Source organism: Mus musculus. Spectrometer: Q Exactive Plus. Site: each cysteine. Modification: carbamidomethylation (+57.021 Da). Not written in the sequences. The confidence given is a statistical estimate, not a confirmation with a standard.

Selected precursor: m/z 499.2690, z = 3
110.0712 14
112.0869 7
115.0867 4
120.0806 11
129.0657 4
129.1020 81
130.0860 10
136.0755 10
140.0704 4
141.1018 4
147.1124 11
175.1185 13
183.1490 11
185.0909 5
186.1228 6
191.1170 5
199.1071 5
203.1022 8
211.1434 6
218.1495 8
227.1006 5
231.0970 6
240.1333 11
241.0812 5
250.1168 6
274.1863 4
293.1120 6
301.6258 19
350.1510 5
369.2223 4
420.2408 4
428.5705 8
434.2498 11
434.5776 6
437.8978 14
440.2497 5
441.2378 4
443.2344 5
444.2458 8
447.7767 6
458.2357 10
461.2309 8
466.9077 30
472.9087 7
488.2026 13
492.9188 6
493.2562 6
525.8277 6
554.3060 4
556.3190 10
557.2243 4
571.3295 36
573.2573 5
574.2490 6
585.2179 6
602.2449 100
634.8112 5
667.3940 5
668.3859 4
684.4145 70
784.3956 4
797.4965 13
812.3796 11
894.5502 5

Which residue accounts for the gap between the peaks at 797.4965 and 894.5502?
Spacing 97.0537 -> proline (P), residue mass 97.0528.

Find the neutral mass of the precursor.
1494.785 Da, which is the difference m/z − 1.00728 multiplied by 3.

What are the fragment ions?
y1 +K (147.1124); y5 (571.3295); y6 +I (684.4145); y7 +L (797.4965); y8 +P (894.5502); y8(2+) (447.7767); b4 (488.2026); b5 +N (602.2449); b5(2+) (301.6258); b6(2+) +P (350.1510); b7 +L (812.3796); y1-H2O (129.1020); y1-NH3 (130.0860); y5-NH3 (554.3060); b5-NH3 (585.2179); b5-NH3(2+) (293.1120); a5 (574.2490); a7 (784.3956); PL-CO internal (183.1490); PL internal (211.1434); imm. R-NH3 (112.0869)

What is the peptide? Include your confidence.
RCGNNPLIGRPNK (confident, 99%)